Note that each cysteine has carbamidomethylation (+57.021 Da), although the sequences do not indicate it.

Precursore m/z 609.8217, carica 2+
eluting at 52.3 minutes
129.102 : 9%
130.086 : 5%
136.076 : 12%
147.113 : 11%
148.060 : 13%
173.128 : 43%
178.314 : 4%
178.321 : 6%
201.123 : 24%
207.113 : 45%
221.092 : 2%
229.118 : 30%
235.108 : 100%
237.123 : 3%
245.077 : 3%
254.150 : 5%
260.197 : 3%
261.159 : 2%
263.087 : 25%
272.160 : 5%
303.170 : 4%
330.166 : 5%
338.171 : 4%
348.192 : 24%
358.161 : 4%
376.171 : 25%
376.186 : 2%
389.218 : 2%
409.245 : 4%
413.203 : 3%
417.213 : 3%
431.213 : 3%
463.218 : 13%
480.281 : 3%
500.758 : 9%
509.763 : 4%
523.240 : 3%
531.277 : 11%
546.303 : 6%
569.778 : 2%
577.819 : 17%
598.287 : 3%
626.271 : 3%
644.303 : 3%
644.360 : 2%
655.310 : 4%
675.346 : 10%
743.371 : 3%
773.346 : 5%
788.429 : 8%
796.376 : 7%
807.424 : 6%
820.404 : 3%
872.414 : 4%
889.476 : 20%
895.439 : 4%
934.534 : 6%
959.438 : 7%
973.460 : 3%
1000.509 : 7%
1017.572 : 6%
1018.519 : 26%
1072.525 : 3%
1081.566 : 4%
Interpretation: SLETIEHYVK, probability 0.99
Mods: none | Formula: C55H87N13O18 | Theoretical neutral mass: 1217.6292 Da | Precursor error: -0.3 ppm | Backbone bonds with an ion: 8 of 9
Explained peaks: y1-H2O at 129.102, y1-NH3 at 130.086, imm(Y) at 136.076, y1 at 147.113, a2 at 173.128, b2 at 201.123, b3 at 330.166, y3 at 409.245, b4-H2O at 413.203, b4 at 431.213, y8-H2O++ at 500.758, y8++ at 509.763, y4 at 546.303, y5 at 675.346, y6 at 788.429, y7 at 889.476, b8 at 973.460, y8-H2O at 1000.509, y8 at 1018.519, b9 at 1072.525

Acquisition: Sample conditions: organism: Homo sapiens; method: Orbitrap Fusion Lumos, trypsin digest, EThcD. The proteins were cleaved with trypsin. Fragmentation was done with HCD.